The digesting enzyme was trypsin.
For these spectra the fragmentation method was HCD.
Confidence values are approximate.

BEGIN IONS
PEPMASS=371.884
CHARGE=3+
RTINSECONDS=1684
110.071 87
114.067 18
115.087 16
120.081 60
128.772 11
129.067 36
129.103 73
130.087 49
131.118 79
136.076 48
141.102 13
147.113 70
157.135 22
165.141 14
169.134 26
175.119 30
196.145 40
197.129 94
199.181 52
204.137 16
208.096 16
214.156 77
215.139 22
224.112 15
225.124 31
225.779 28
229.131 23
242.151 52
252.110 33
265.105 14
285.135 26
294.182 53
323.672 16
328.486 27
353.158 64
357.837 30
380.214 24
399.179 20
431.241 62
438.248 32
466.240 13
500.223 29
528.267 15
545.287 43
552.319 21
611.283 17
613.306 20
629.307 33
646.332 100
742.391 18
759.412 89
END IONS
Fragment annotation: 147.113 is y1 | 294.182 is y2 | 431.241 is y3 | 545.287 is y4 | 646.332 is y5 | 323.672 is y5 2+ | 759.412 is y6 | 380.214 is y6 2+ | 242.151 is b2 | 129.103 is y1-H2O | 130.087 is y1-NH3 | 629.307 is y5-NH3 | 742.391 is y6-NH3 | 225.124 is b2-NH3 | 214.156 is a2 | 197.129 is internal-LT-H2O | 215.139 is internal-LT | 252.110 is internal-NH | 285.135 is internal-HF | 353.158 is internal-TNH | 399.179 is internal-NHF | 466.240 is internal-LTNH | 110.071 is imm H | 120.081 is imm F
Assignment: IQILTNHFK
Match confidence: 99%
Monoisotopic mass: 1112.6342 Da
Intensity explained: 63%
Bond coverage: 7 of 8
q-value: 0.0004